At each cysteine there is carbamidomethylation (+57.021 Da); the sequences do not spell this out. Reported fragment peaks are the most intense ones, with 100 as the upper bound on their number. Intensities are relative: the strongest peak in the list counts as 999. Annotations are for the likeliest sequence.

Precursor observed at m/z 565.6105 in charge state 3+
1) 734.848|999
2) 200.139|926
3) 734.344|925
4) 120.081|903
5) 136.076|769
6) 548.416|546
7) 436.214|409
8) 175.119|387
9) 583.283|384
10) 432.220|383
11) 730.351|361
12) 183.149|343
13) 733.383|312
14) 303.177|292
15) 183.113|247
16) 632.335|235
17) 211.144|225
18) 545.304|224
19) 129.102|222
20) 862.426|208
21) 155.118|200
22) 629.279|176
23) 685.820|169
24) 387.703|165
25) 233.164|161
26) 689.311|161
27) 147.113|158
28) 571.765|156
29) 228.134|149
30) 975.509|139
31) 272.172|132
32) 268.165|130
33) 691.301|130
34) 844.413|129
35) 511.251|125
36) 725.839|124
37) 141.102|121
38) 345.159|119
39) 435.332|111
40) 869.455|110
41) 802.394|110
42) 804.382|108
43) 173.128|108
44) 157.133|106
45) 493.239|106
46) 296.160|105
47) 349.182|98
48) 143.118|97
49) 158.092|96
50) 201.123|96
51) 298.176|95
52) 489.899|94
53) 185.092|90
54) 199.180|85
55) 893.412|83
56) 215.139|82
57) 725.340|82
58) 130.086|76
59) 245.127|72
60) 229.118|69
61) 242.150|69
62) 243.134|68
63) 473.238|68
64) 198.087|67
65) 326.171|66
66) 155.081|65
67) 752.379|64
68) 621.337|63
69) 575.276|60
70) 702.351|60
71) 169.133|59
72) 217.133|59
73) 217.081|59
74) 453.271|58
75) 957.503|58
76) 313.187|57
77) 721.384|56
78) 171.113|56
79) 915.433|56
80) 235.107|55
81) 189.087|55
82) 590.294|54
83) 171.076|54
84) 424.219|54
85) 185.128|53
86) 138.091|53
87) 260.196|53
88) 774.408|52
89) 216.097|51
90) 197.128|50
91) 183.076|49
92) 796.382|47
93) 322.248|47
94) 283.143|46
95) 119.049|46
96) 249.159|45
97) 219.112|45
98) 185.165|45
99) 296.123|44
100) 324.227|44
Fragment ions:
ion	m/z
y1 +R	175.119
y3 +SS	349.182
y4 +S	436.214
y5 +F	583.283
y6 +F	730.351
y7 +Y	893.412
y10++ +D(+21.98)NI	629.279
y11++ +I	685.820
y12++ +P	734.344
y12+++	489.899
b2 +NL	228.134
b5 +PID(+21.98)	575.276
y1-NH3	158.092
y2-NH3	245.127
y12-H2O++	725.340
y12-NH3++	725.839
a2	200.139
internal-LPI	324.227
internal-IYF	424.219
imm F	120.081
imm Y	136.076
y12++ isotope	734.848
Rank 1: NLPIDNIYFFSSSR + a sodium ion in place of a proton (+21.982 Da) (site open) (very likely, 90%)

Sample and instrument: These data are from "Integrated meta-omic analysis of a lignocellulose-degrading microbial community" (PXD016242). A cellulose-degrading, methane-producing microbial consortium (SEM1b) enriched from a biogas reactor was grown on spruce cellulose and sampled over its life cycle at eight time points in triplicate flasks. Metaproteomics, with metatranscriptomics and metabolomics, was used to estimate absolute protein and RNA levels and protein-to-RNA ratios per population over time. The sample: organism: SEM1b microbial consortium (Ruminiclostridium thermocellum, Coprothermobacter proteolyticus, Methanothermobacter thermautotrophicus and others); material: cells from culture; medium: spruce cellulose medium; time: 13 h. The proteins underwent trypsin digestion. The measurements used Q Exactive as the mass spectrometer and HCD for fragmentation.